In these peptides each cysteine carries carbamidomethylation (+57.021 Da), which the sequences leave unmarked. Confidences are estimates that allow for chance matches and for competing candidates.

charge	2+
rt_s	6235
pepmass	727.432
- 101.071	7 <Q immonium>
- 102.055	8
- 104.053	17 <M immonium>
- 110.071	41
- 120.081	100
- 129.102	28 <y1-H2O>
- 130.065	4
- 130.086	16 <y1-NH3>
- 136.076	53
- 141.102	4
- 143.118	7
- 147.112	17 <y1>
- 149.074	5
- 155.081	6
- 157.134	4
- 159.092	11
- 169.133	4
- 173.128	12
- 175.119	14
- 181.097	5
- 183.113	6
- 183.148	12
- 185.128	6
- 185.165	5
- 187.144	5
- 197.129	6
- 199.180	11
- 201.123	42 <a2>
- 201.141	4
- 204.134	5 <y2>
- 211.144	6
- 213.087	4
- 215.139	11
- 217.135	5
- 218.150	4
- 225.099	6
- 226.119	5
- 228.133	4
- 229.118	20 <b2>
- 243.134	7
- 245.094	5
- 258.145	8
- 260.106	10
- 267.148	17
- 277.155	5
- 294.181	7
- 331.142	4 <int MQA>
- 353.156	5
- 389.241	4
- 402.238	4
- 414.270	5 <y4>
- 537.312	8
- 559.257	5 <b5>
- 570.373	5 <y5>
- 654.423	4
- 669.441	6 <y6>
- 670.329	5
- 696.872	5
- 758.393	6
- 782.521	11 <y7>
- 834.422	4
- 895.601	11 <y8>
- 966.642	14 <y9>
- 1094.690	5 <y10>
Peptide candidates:
- DIMQALLVRPLGK, 0.99
Chemical formula: C65H116N18O17S; Theoretical neutral mass: 1452.8487 Da; Matched intensity: 31%; Bond coverage: 10 of 12; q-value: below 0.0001; Source protein: Telomeric repeat-binding factor 2 (TERF2, Q15554); Residues: 123-135; Observed mass: 1452.849 Da; Residues whose order the peaks leave open: D1-I2, P10-L11

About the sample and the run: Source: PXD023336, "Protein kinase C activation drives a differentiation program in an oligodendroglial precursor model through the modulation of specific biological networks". Taxon: Homo sapiens. Sample details: strain: MO3.13 oligodendroglial cell line; material: cells; treatment: untreated control; medium: DMEM high glucose with 10% FBS. Proteins were subjected to digestion with trypsin. Spectra were acquired by HCD fragmentation; the instrument was Q Exactive.